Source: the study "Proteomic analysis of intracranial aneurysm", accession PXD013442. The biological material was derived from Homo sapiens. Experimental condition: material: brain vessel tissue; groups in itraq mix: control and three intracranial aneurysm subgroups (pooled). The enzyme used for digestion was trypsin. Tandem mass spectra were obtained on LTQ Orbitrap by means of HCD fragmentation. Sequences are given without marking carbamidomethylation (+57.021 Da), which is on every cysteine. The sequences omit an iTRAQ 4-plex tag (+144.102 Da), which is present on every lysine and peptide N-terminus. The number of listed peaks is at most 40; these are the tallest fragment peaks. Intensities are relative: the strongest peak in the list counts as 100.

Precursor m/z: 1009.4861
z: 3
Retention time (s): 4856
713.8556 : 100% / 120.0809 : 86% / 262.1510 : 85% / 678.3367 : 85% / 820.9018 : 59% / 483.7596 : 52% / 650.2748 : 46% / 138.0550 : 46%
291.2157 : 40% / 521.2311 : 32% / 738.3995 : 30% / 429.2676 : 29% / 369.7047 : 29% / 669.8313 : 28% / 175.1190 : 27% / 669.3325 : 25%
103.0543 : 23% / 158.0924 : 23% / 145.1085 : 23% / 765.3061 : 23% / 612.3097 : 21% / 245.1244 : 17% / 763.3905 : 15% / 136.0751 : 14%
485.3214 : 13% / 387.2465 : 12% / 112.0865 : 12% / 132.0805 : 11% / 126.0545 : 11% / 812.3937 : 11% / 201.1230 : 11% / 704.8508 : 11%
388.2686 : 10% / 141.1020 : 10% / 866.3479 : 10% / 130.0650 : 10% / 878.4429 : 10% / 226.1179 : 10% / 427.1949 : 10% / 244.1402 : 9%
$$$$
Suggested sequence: QRPPDLDTSSNAVDLLFFTDESGDSR
Assignment confidence: 99%
Modified residues: only the fixed ones
Theoretical neutral mass: 3025.4387 Da
Share of listed intensity explained: 79%
Taxon: Homo sapiens
Observed mass: 3025.436 Da
Residues whose order the peaks leave open: Q1-R2, P3-D5, L6-D7, T8-N11, L15-F18, S22-D24
What each peak is: 112.0865 is immonium R-17; 120.0809 is immonium F; 145.1085 is cleaved tag; 158.0924 is y1-17; 175.1190 is y1; 244.1402 is y2-18; 245.1244 is y2-17; 262.1510 is y2; 369.7047 is b5(2+); 429.2676 is b2; 483.7596 is b7(2+); 521.2311 is y5; 612.3097 is b10-18(2+); 650.2748 is y6; 669.3325 is b11-18(2+); 669.8313 is b11-18(2+)+i; 678.3367 is b11(2+); 704.8508 is b12-18(2+); 713.8556 is b12(2+); 738.3995 is b5; 763.3905 is b13(2+); 765.3061 is y7; 812.3937 is b14-17(2+); 820.9018 is b14(2+); 866.3479 is y8